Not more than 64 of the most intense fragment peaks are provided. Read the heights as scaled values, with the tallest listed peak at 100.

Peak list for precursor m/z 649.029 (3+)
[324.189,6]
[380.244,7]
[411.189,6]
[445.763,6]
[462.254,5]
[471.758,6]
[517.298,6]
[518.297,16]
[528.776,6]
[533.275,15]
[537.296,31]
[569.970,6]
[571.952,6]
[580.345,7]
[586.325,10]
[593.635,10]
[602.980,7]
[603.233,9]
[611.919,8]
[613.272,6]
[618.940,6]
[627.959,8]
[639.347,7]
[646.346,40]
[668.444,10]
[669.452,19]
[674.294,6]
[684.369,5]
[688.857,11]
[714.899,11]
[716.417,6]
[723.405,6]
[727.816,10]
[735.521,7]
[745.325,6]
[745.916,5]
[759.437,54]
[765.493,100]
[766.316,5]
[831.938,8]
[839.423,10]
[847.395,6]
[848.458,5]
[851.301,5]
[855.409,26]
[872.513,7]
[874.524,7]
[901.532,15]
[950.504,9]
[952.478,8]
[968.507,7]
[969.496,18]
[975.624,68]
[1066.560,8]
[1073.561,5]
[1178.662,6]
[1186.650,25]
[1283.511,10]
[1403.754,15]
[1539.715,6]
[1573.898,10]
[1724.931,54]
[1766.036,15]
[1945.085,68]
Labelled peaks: 517.298 is y4, 646.346 is y5, 759.437 is y6, 872.513 is y7, 1073.561 is b8, 537.296 is b8²⁺, 1186.650 is b9, 714.899 is b11²⁺, 528.776 is b8-NH3²⁺, 1945.085 is prec
Proposed peptide: KRLNLEEW[+3.9949]ILEQLTR [35%]; alternatively other [65%]
Precursor neutral mass: 1944.065 Da

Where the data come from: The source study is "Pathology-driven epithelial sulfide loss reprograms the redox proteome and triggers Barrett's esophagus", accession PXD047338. Sample source (organism): Homo sapiens. Sample details: material: esophageal biopsy. The proteins underwent trypsin digestion. Recorded on timsTOF Pro 2.